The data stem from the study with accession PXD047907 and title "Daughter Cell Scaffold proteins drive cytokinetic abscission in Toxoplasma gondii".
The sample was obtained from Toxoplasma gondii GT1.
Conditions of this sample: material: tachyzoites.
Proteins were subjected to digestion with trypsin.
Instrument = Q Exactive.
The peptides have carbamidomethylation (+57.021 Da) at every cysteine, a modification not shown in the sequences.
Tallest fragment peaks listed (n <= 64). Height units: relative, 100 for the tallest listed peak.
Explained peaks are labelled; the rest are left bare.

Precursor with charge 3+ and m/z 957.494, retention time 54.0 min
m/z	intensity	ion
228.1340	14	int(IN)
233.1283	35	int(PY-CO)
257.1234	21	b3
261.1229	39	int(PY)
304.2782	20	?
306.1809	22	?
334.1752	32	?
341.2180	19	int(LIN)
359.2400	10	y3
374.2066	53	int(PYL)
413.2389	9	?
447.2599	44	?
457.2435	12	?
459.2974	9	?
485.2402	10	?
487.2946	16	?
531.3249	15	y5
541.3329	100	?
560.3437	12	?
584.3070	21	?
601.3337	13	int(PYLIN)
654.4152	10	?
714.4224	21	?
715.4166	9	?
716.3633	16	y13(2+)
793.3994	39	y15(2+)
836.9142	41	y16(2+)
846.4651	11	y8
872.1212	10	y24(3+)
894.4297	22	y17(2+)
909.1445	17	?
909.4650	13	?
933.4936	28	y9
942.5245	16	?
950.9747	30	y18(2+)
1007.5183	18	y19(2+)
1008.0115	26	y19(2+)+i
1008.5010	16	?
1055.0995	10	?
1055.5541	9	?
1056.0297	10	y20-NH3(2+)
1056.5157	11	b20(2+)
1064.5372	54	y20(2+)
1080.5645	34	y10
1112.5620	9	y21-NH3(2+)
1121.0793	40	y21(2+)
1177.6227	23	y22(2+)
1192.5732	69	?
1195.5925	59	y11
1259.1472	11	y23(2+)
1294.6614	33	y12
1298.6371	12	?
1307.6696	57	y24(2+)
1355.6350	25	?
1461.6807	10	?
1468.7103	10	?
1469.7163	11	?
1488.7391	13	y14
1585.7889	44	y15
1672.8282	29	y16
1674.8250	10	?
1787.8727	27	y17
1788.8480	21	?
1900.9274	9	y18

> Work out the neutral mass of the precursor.
2869.460 Da = 3 × (m/z − 1.00728).

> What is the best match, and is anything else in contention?
GAQPYLINLIDSPGHVDFSSEVTAALR
Match probability: 0.99
Lower-ranked matches: n/a